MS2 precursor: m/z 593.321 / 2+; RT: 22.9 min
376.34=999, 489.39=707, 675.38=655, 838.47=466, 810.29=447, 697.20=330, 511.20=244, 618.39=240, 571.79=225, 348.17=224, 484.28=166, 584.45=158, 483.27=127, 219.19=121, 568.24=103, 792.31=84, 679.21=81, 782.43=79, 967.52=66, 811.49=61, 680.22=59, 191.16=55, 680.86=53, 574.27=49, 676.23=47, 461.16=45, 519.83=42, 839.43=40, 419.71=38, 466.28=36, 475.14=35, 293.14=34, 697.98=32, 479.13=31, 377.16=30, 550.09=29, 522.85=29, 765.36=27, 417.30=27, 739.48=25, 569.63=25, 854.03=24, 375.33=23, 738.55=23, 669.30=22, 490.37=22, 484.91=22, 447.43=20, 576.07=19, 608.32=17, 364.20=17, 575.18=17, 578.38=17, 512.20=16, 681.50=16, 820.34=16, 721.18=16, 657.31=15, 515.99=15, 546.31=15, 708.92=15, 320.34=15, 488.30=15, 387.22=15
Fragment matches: 376.34 y1+ +K[+229.1629], 489.39 y2+ +I, 618.39 y3+ +E, 675.38 y4+ +G, 838.47 y5+ +Y, 419.71 y5++, 967.52 y6+ +E, 484.28 y6++, 519.83 y7++ +A, 219.19 b2+ +FA, 348.17 b3+ +E, 511.20 b4+ +Y, 568.24 b5+ +G, 697.20 b6+ +E, 810.29 b7+ +I, 679.21 b6-H2O+, 792.31 b7-H2O+, 191.16 a2+, 483.27 a4+, 669.30 a6+, 782.43 a7+, 584.45 precursor-H2O++, 377.16 y1+ isotope, 490.37 y2+ isotope, 512.20 b4+ isotope, 676.23 y4+ isotope, 811.49 b7+ isotope, 839.43 y5+ isotope
Sequences that fit:
1) FAEYGEIK[+229.1629] (99%)
PTMs: a TMT 6/10/11-plex tag on K8 | Explained intensity: 84% | Backbone bonds with an ion: 7 of 7 | Measured neutral mass: 1184.627 Da

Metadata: Species in the dataset: Homo sapiens and Mus musculus. Experimental condition: material: sorted blood reticulocytes; method: TMT multiplexed, SPS-MS3 with FAIMS; fraction: BPRP fraction 08. Proteins were subjected to digestion with trypsin. The technique used to fragment the peptides was CID. Fragment masses are of low resolution, good to about 0.5 m/z.